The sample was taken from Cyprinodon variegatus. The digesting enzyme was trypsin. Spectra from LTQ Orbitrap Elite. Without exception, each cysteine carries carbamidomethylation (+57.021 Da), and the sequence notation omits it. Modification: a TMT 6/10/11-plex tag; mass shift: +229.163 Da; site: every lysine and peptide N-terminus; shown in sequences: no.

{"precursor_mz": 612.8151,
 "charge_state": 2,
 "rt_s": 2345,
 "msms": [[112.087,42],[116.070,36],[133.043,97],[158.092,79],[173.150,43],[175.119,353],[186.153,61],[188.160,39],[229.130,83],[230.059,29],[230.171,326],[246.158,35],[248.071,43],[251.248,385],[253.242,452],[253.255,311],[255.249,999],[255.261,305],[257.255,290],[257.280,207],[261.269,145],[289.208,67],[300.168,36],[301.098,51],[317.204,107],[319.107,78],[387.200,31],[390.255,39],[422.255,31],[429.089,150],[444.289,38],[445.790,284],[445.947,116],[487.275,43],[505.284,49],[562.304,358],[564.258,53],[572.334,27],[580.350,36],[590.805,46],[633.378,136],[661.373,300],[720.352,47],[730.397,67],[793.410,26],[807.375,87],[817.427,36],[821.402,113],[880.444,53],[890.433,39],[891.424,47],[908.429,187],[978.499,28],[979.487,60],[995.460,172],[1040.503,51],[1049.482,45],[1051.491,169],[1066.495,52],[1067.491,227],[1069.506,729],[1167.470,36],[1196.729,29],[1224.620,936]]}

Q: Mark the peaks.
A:
| m/z | ion |
|---|---|
| 112.087 | imm(R-NH3) |
| 133.043 | imm(C(cam)) |
| 158.092 | y1-NH3 |
| 175.119 | y1 |
| 229.130 | y2-NH3 |
| 230.171 | intact tag |
| 246.158 | y2 |
| 289.208 | a1 |
| 300.168 | y3-NH3 |
| 301.098 | int CSA-H2O |
| 317.204 | b1 |
| 319.107 | int CSA |
| 387.200 | y4-NH3 |
| 390.255 | a2 |
| 487.275 | b3-H2O |
| 505.284 | b3 |
| 562.304 | b4 |
| 564.258 | y5 |
| 633.378 | a5 |
| 661.373 | b5 |
| 720.352 | y7 |
| 793.410 | a6 |
| 807.375 | y8 |
| 821.402 | b6 |
| 880.444 | a7 |
| 890.433 | b7-H2O |
| 908.429 | b7 |
| 979.487 | b8 |
| 1224.620 | prec |

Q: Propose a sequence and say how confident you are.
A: STSGVCSAAR
Estimated confidence: near certain
Close rivals: none found

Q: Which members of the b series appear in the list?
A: b1, b3, b4, b5, b6, b7 and b8.

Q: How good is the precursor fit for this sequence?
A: The m/z should be 612.8138 in theory, so the error is +2.1 ppm.